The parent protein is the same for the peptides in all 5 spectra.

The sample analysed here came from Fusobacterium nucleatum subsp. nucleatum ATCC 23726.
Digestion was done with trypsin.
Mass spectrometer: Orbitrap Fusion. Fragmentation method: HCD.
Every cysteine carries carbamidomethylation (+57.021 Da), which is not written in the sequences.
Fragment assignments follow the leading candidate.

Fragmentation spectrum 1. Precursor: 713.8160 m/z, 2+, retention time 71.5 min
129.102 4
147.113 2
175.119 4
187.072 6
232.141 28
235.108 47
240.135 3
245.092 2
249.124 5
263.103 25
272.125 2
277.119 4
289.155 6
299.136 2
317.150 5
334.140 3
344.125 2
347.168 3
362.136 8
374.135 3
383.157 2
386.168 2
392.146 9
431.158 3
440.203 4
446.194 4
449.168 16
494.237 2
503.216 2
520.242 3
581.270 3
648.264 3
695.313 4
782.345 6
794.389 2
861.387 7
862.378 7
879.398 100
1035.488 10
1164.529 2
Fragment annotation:
y(1)	175.119
y(2)	232.141
y(3)	347.168
y(4)	494.237
y(5)	581.270
y(6)	695.313
y(7)	782.345
y(8)	879.398
y(8)++	440.203
y(10)	1035.488
y(11)	1164.529
b(2)	263.103
b(3)	392.146
b(4)	449.168
y(8)-H2O	861.387
y(8)-NH3	862.378
b(2)-H2O	245.092
b(3)-H2O	374.135
b(4)-H2O	431.158
a(2)	235.108
int EG	187.072
int FE-CO	249.124
int FE	277.119
int PSN	299.136
int FEG	334.140
int PSNS	386.168
int PSNSFD	648.264
Ranked matches:
1. DFEGVPSNSFDGR 0.99

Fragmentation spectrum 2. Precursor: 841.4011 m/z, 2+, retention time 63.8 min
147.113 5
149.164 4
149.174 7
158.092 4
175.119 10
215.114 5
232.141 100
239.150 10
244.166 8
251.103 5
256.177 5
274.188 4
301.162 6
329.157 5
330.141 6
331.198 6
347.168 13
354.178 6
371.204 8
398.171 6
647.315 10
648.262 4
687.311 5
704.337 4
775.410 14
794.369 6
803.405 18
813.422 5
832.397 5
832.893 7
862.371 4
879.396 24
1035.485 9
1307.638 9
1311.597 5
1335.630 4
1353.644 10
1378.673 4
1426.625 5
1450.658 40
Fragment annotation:
y(1)	175.119
y(2)	232.141
y(3)	347.168
y(8)	879.396
y(10)	1035.485
y(12)	1311.597
y(13)	1426.625
b(2)	256.177
b(3)	371.204
b(5)	647.315
b(6)	704.337
b(7)	803.405
b(12)	1335.630
b(13)	1450.658
y(1)-NH3	158.092
y(2)-NH3	215.114
y(3)-H2O	329.157
y(3)-NH3	330.141
y(8)-NH3	862.371
b(2)-NH3	239.150
b(3)-NH3	354.178
b(6)-NH3	687.311
a(7)	775.410
a(12)	1307.638
precursor-H2O++	832.397
precursor-NH3++	832.893
int PSNSFD	648.262
Ranked matches:
1. VRDFEGVPSNSFDGR 0.99

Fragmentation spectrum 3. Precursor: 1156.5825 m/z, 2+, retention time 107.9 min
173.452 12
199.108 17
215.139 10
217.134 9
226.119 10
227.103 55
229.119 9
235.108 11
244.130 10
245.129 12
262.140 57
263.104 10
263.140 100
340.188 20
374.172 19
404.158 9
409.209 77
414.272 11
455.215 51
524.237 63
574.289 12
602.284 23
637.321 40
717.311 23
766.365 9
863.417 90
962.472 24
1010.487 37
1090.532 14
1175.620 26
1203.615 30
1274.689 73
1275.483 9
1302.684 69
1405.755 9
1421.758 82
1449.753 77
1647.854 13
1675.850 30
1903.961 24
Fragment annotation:
y(2)	262.140
y(3)	409.209
y(4)	524.237
y(5)	637.321
y(6)	766.365
y(7)	863.417
y(8)	1010.487
b(9)	962.472
b(10)	1090.532
b(11)	1203.615
b(12)	1302.684
b(13)	1449.753
b(15)	1675.850
b(17)	1903.961
y(2)-H2O	244.130
b(4)-H2O	404.158
a(11)	1175.620
a(12)	1274.689
a(13)	1421.758
a(15)	1647.854
int PE-CO	199.108
int FP-CO	217.134
int PE	227.103
int ID	229.119
int DF-CO	235.108
int FP	245.129
int DF	263.104
int PEI	340.188
int FPE	374.172
int PEID	455.215
int PEIDF	602.284
int PEIDFD	717.311
Ranked matches:
1. GNYSVGLRDQLVFPEIDFDK 0.99

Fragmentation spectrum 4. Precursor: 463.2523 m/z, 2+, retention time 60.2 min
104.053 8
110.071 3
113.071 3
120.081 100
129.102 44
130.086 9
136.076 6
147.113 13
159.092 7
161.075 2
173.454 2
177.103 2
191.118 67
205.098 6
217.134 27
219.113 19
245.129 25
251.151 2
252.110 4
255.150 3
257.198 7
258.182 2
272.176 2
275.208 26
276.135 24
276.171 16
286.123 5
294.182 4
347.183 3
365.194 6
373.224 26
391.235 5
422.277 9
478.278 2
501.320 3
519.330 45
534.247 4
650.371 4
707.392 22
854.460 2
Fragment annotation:
y(1)	147.113
y(2)	275.208
y(3)	422.277
y(4)	519.330
y(5)	650.371
y(6)	707.392
y(7)	854.460
b(2)	219.113
b(3)	276.135
y(1)-H2O	129.102
y(1)-NH3	130.086
y(2)-H2O	257.198
y(2)-NH3	258.182
y(4)-H2O	501.320
a(2)	191.118
int FG-CO	177.103
int FG	205.098
int PF-CO	217.134
int PF	245.129
int FK	276.171
int GMP	286.123
int PFK	373.224
imm(M)	104.053
imm(F)	120.081
Ranked matches:
1. AFGMPFKK 0.99

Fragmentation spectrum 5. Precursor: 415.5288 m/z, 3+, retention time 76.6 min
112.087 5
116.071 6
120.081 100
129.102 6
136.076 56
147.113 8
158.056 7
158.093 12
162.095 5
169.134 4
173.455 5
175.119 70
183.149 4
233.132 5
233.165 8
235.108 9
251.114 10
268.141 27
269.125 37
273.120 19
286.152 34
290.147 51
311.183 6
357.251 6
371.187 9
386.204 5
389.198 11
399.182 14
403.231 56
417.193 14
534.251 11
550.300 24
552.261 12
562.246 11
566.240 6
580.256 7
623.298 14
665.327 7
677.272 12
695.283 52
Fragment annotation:
y(1)	175.119
y(2)	290.147
y(3)	403.231
y(4)	550.300
y(5)	665.327
b(2)	286.152
b(3)	417.193
b(4)	580.256
b(5)	695.283
y(1)-NH3	158.093
y(2)-NH3	273.120
y(3)-NH3	386.204
b(2)-H2O	268.141
b(2)-NH3	269.125
b(3)-H2O	399.182
b(4)-H2O	562.246
b(5)-H2O	677.272
a(3)	389.198
a(4)	552.261
int RMYD	566.240
imm(R-NH3)	112.087
imm(F)	120.081
imm(Y)	136.076
Ranked matches:
1. ERMYDFLDR 0.99

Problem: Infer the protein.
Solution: Large ribosomal subunit protein uL5 (rplE, Q8RIG8).

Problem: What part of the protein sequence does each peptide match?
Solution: ERMYDFLDR (98-106), VRDFEGVPSNSFDGR (115-129), DFEGVPSNSFDGR (117-129), GNYSVGLRDQLVFPEIDFDK (130-149), AFGMPFKK (176-183).

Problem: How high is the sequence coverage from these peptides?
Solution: Of the 183 residues in the protein, the peptides cover 52, or 28%.